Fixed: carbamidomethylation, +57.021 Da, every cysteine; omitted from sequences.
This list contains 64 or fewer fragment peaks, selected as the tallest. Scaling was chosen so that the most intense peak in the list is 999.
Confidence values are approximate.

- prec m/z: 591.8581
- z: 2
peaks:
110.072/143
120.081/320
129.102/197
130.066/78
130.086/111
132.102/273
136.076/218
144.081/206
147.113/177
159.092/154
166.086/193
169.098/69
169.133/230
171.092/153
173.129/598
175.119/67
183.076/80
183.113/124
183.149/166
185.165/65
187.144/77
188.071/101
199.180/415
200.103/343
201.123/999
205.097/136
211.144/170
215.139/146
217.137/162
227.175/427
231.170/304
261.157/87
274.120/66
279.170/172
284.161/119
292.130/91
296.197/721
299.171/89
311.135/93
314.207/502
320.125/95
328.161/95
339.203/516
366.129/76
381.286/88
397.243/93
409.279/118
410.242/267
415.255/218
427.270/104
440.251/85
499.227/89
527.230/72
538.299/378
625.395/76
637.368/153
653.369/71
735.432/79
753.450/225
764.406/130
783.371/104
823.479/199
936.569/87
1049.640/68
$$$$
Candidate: ISLTPLQAQVL
Confidence: 99%
Calculated mass: 1181.7020 Da | Precursor mass error: -0.3 ppm | Bonds covered: 7 of 10 | From protein: Protein FAM186A (FAM186A, Q9D9R9) | Species: Mus musculus | Precursor neutral mass: 1181.702 Da
Ions assigned: {"y1": 132.102, "a2": 173.129, "b2-H2O": 183.113, "b2": 201.123, "y2": 231.170, "b3-H2O": 296.197, "AQV internal": 299.171, "b3": 314.207, "QAQ internal": 328.161, "PLQ internal": 339.203, "b4-H2O": 397.243, "PLQA internal": 410.242, "b4": 415.255, "TPLQ internal": 440.251, "PLQAQ internal": 538.299, "b6": 625.395, "PLQAQV internal": 637.368, "b7": 753.450}

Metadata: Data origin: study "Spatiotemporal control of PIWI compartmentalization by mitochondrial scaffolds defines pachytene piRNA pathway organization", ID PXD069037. Sample: Mus musculus. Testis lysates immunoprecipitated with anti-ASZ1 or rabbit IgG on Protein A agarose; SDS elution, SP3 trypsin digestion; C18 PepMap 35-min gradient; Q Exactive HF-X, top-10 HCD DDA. Recorded for this sample: material: testis; genotype: wild type; time: adult; extract: immunoprecipitate. Digest: trypsin. The peak lists were processed by MaxQuant, which moves fragments of known charge to their 1+ m/z.